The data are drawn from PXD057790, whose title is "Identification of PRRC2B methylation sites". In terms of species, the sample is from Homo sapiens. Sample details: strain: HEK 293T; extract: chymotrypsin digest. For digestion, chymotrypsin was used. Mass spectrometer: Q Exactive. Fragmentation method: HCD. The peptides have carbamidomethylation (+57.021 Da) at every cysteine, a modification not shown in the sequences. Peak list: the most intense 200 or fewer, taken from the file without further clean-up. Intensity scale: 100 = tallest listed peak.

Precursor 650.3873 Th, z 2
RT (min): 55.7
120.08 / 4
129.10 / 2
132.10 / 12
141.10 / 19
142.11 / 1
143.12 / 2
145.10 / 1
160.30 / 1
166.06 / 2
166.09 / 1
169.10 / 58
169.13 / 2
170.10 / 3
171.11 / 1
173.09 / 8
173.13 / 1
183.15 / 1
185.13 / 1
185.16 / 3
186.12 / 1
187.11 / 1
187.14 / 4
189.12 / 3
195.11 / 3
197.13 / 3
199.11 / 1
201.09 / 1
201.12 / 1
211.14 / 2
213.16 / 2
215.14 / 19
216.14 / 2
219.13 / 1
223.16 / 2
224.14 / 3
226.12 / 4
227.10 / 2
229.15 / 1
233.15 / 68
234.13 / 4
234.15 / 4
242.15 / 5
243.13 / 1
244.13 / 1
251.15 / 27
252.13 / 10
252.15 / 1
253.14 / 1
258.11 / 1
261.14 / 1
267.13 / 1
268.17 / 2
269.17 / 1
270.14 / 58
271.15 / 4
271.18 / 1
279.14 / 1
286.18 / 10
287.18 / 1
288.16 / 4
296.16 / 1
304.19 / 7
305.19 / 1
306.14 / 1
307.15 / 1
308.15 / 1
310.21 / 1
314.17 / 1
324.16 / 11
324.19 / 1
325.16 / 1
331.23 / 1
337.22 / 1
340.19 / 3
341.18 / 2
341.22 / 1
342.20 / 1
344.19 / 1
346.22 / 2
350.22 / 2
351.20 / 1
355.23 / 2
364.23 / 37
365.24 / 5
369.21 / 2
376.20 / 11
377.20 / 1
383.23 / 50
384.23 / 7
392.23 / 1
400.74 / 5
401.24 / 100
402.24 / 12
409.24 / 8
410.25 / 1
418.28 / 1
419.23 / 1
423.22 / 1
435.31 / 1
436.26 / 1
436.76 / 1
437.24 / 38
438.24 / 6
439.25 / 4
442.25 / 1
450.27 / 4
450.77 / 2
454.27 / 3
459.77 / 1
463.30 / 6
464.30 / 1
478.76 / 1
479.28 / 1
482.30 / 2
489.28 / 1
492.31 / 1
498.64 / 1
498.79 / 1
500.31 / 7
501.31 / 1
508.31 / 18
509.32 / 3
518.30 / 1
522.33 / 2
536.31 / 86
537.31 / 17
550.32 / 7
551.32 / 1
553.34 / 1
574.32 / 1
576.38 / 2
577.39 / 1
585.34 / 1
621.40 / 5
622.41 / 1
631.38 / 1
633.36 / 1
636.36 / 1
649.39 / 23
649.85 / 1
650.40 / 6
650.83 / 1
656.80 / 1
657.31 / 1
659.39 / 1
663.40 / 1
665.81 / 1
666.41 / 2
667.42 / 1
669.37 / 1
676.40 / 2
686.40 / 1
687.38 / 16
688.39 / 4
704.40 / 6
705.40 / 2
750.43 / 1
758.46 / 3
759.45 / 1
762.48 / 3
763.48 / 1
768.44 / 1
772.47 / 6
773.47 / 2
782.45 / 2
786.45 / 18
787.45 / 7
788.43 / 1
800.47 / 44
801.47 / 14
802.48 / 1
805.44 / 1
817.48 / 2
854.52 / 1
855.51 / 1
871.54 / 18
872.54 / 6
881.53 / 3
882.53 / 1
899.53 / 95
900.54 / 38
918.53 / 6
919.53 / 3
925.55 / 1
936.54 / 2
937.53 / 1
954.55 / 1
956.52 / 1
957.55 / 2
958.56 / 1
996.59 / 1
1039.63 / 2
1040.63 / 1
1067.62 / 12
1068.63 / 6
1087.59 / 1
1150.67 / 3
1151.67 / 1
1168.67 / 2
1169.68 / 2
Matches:
#1 LHLPPEIVPATL	0.99
Mods: none | Molecular formula: C62H102N14O16 | Monoisotopic mass: 1298.7598 Da | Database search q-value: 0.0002 | Stretches of unproven order: L1-H2, P4-E6
Annotated peaks:
mz,ion
132.10,y1
141.10,int. PA-CO
142.11,int. PA-CO 13C
145.10,int. AT-CO
169.10,int. PA
169.13,int. VP-CO
170.10,int. PA 13C
173.09,int. AT
183.15,int. LP-CO
185.16,int. IV-CO
195.11,int. PP
197.13,int. VP
199.11,int. PE-CO
211.14,int. LP
213.16,int. IV
215.14,y2-H2O
216.14,y2-H2O 13C
223.16,a2
227.10,int. PE
233.15,y2
234.15,y2 13C
243.13,int. EI
251.15,b2
252.13,int. PAT-H2O
252.15,b2 13C
253.14,int. PAT-H2O 13C
268.17,int. VPA
270.14,int. PAT
271.15,int. PAT 13C
286.18,y3-H2O
287.18,y3-H2O 13C
304.19,y3
305.19,y3 13C
306.14,int. PPE-H2O
310.21,int. IVP
324.16,int. PPE
324.19,int. EIV-H2O
325.16,int. PPE 13C
340.19,int. PEI
342.20,int. EIV
344.19,b6++
346.22,b3-H2O
364.23,b3
365.24,b3 13C
369.21,int. VPAT
383.23,y4-H2O
384.23,y4-H2O 13C
400.74,b7++
401.24,y4
402.24,y4 13C
437.24,int. LPPE
438.24,int. LPPE 13C
439.25,int. PEIV
450.27,b8++
450.77,b8++ 13C
482.30,y5-H2O
498.79,b9++
500.31,y5
501.31,y5 13C
536.31,int. PPEIV
537.31,int. PPEIV 13C
633.36,int. PPEIVP
659.39,a6
669.37,b6-H2O
687.38,b6
688.39,b6 13C
772.47,a7
773.47,a7 13C
782.45,b7-H2O
800.47,b7
801.47,b7 13C
871.54,a8
872.54,a8 13C
881.53,b8-H2O
899.53,b8
900.54,b8 13C
918.53,y9-H2O
919.53,y9-H2O 13C
936.54,y9
937.53,y9 13C
996.59,b9
1039.63,a10
1040.63,a10 13C
1067.62,b10
1068.63,b10 13C
1150.67,b11-H2O
1151.67,b11-H2O 13C
1168.67,b11